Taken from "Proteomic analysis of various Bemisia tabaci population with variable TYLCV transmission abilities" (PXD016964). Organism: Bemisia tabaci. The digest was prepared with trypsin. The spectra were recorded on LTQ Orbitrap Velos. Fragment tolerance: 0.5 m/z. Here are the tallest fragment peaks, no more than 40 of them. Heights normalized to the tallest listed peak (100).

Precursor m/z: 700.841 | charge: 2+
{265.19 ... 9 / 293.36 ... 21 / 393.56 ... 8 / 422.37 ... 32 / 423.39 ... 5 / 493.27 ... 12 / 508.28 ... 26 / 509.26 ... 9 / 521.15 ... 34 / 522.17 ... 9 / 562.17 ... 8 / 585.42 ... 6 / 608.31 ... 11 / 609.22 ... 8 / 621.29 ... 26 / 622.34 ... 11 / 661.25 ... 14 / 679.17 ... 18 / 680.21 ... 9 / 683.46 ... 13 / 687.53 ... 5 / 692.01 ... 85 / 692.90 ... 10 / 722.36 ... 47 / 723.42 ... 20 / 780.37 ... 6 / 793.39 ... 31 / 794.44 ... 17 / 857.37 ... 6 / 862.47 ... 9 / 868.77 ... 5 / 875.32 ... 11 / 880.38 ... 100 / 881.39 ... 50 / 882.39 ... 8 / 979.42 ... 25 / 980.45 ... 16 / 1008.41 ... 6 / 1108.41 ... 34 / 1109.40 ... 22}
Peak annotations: y4 508.28; y5 +L 621.29; y6 +T 722.36; y7 +A 793.39; y8 +S 880.38; y9 +V 979.42; y10 +E 1108.41; b3 +YEE 422.37; b4 +V 521.15; b5 +S 608.31; b6 +A 679.17; b7 +T 780.37; b9 +LD 1008.41; y8-H2O 862.47; b6-H2O 661.25; b8-H2O 875.32; a2 265.19; a4 493.27; prec-H2O(2+) 692.01; b3 M+1 423.39; y4 M+1 509.26; b4 M+1 522.17; y5 M+1 622.34; b6 M+1 680.21; y6 M+1 723.42; y7 M+1 794.44; y8 M+1 881.39; y9 M+1 980.45; y10 M+1 1109.40
Leading candidate: YEEVSATLDFAR
Reliability: near certain
Modified residues: none | Formula: C62H93N15O22 | Monoisotopic mass: 1399.6620 Da | Share of listed intensity explained: 88% | Backbone bonds with an ion: 8 of 11